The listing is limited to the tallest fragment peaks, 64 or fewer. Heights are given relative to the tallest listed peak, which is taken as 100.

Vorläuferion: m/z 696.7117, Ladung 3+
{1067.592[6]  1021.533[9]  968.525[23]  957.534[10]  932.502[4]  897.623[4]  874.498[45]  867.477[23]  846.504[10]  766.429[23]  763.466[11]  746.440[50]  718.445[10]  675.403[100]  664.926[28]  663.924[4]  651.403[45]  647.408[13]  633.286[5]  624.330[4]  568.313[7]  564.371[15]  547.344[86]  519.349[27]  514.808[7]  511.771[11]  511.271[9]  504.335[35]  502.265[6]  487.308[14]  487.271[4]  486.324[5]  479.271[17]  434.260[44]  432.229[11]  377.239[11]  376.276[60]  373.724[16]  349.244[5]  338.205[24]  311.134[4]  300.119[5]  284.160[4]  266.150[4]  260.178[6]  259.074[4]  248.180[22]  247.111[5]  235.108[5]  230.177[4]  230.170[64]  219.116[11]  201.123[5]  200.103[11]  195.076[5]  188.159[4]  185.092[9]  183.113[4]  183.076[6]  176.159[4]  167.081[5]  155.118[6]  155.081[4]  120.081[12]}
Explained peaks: 376.276 = y1 | 504.335 = y2 | 651.403 = y3 | 766.429 = y4 | 867.477 = y5 | 968.525 = y6 | 1067.592 = y7 | 377.239 = b1 | 434.260 = b2 | 547.344 = b3 | 675.403 = b4 | 746.440 = b5 | 874.498 = b6 | 1021.533 = b7 | 486.324 = y2-H2O | 487.308 = y2-NH3 | 957.534 = b7-CH4SO | 349.244 = a1 | 519.349 = a3 | 647.408 = a4 | 718.445 = a5 | 846.504 = a6 | 183.113 = VT-H2O internal | 200.103 = QA internal | 201.123 = VT internal | 219.116 = M[Oxidation]V-CO internal | 247.111 = M[Oxidation]V internal | 120.081 = immonium F | 230.170 = intact tag
Best hit: [TMT6plex]-FGIQAQM[Oxidation]VTTDFQK[TMT6plex]
Probability: 99%
Monoisotopic mass: 2087.1127 Da | Matched intensity: 73% | Cleavages seen: 13 of 13 | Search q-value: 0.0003 | Observed mass: 2087.113 Da | Residues whose order the peaks leave open: none

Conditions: Sample: Rattus norvegicus. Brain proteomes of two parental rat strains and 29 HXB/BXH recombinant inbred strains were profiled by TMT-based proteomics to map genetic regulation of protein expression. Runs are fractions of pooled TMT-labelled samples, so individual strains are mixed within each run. The sample: material: whole brain. Protein cleavage by trypsin. Peptides were fragmented with HCD and the spectra were recorded on Orbitrap Fusion.